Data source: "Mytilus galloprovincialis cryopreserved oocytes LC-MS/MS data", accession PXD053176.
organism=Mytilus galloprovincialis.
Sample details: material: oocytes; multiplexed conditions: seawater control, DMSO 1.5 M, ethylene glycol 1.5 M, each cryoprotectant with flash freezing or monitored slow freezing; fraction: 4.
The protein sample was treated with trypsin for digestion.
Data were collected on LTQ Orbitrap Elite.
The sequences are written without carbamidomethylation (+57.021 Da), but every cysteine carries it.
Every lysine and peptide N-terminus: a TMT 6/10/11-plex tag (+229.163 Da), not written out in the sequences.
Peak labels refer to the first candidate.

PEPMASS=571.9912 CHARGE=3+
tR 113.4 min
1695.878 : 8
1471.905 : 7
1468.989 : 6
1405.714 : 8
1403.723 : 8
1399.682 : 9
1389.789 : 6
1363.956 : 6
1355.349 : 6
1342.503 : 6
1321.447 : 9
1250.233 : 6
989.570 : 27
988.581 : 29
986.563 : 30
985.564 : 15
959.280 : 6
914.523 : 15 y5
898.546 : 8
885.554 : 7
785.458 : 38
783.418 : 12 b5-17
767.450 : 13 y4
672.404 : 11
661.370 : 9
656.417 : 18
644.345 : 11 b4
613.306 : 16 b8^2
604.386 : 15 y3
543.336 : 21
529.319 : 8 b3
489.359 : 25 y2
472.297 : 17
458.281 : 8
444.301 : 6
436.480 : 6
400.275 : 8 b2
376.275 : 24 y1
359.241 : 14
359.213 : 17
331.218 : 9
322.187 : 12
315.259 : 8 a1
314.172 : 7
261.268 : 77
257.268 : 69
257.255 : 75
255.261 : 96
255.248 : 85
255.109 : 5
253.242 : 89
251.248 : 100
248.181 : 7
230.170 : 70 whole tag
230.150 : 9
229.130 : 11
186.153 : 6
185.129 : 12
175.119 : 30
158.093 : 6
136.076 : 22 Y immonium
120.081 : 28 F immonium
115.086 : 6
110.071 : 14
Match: LGEDRFYDLK
Confidence in the match: confident
Modifications: only the fixed ones
Molecular formula: C73[13C]8H126N16[15N]2O22
Monoisotopic mass: 1712.9503 Da
Protein: NADH dehydrogenase (Ubiquinone) 1 alpha subcomplex subunit 10 (MGAL_10B001464, A0A8B6EMD6)
Position in protein: 133-142
Protein's organism: Mytilus galloprovincialis
Neutral mass: 1712.952 Da
Stretches of unproven order: L1-G2